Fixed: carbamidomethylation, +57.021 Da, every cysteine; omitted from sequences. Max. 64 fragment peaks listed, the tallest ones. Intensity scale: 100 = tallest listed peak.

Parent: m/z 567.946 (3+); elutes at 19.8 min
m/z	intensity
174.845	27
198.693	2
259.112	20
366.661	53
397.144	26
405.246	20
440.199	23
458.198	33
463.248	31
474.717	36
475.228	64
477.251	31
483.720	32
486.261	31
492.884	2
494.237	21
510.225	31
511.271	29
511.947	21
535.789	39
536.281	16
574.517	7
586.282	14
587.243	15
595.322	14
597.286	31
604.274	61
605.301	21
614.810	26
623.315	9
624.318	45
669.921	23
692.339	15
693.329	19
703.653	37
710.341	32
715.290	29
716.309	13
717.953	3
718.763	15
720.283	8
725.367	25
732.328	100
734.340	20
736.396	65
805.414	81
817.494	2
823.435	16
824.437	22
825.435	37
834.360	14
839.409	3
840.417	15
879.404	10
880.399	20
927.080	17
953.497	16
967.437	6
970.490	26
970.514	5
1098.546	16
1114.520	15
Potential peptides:
1. LSHGDIISFQENDAR: 99%
PTMs: none | Explained intensity: 49% | Cleavages seen: 7 of 14 | Neutral mass: 1700.816 Da | Order not fixed by the main ion series: L1-D5, N12-R15
Marked peaks:
475.228	y4
604.274	y5
732.328	y6
366.661	y6^2
879.404	y7
440.199	y7^2
483.720	y8^2
510.225	b5
623.315	b6
736.396	b7
823.435	b8
970.490	b9
1098.546	b10
458.198	y4-NH3
587.243	y5-NH3
715.290	y6-NH3
474.717	y8-H2O^2
605.301	b6-H2O
805.414	b8-H2O
595.322	a6
397.144	internal SHGD

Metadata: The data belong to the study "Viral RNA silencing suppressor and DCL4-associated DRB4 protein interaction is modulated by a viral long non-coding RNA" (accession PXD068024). The sample material stems from Nicotiana benthamiana. The sample: material: leaf; treatment: TurboID-EYFP-p14 (bait); extract: streptavidin enrichment of biotinylated proteins; dose: 200 µM biotin; time: 40 h post-infiltration plus 6 h biotin; method: timsTOF Pro 2, DDA. Digest: trypsin.